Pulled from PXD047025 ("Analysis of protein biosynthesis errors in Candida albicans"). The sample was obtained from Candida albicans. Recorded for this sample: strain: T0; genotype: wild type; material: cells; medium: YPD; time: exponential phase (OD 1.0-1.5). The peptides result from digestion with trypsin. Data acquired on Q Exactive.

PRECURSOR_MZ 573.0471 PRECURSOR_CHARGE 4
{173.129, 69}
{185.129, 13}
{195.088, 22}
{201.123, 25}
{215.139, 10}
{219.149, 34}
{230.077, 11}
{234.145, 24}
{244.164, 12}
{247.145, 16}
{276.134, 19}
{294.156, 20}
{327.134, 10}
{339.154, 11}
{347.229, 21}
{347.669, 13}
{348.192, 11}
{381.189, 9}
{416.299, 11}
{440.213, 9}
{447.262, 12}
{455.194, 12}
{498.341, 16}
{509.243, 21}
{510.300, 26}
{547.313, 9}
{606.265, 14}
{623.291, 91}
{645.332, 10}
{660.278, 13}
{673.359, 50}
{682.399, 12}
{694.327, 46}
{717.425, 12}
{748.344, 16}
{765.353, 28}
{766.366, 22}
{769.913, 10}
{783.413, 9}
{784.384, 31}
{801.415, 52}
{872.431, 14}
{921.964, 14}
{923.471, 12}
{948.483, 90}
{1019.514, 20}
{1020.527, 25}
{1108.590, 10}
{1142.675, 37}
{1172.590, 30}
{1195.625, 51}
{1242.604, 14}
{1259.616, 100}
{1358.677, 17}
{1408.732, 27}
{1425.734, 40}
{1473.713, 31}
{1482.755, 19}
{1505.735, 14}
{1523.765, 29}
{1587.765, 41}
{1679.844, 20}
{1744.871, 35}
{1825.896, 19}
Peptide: SIFVVGVDNVSSQQM[Oxidation]HEIRK
Probability: 99%
Mods: oxidation on M15
Theoretical neutral mass: 2288.1583 Da
Intensity explained: 33%
Backbone bonds with an ion: 10 of 19
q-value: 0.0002
Organism: Candida albicans
Residues whose order the peaks leave open: S1-I2, G6-V7, D8-N9, S12-M15, H16-E17, I18-K20
Peak assignments: 173.129 -> a2, 201.123 -> b2, 348.192 -> b3, 416.299 -> y3, 447.262 -> b4, 682.399 -> y5, 872.431 -> y15++, 921.964 -> y16++, 1108.590 -> y9-CH4SO, 1172.590 -> y9, 1195.625 -> y10-CH4SO, 1242.604 -> y10-NH3, 1259.616 -> y10, 1358.677 -> y11, 1408.732 -> y12-CH4SO, 1523.765 -> y13-CH4SO, 1587.765 -> y13, 1679.844 -> y15-CH4SO, 1825.896 -> y16-NH3
Probably mixed in: GHVSQNAAFQYYLSK, charge 3, m/z 571.62; its peaks: 195.088 -> b2, 234.145 -> y2, 294.156 -> b3, 347.229 -> y3, 381.189 -> b4, 623.291 -> b6, 673.359 -> y5, 694.327 -> b7, 801.415 -> y6, 948.483 -> y7